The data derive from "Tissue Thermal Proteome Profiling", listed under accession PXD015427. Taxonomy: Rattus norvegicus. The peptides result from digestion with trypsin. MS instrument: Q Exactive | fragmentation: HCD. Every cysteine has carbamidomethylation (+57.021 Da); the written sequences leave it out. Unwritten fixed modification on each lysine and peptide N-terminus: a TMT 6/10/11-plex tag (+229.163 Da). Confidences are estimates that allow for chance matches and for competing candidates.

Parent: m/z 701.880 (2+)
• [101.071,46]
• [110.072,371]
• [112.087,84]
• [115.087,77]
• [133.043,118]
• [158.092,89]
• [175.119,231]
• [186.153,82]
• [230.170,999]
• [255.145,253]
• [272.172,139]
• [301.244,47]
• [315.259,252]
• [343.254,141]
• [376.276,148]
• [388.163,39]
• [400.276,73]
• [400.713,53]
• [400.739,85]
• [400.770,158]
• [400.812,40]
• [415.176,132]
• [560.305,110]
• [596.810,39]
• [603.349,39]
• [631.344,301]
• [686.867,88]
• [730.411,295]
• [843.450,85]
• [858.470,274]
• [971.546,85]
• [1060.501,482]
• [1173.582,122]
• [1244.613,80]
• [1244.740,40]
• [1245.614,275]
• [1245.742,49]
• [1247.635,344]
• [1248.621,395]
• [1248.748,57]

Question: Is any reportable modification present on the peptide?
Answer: Modifications to report: none.

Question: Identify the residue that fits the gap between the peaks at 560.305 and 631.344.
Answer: The difference is 71.039, which corresponds to alanine (A), residue mass 71.037.

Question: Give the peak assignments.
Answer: 175.119 = y1 | 272.172 = y2 | 843.450 = y7 | 1060.501 = y9 | 343.254 = b1 | 400.276 = b2 | 560.305 = b3 | 631.344 = b4 | 730.411 = b5 | 858.470 = b6 | 971.546 = b7 | 158.092 = y1-NH3 | 255.145 = y2-NH3 | 415.176 = y3-NH3 | 315.259 = a1 | 603.349 = a4 | 388.163 = int GCAV | 101.071 = imm(Q) | 112.087 = imm(R-NH3) | 133.043 = imm(C(cam)) | 230.170 = whole tag

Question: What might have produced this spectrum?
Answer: {"IGCAVQLCPR": 0.99}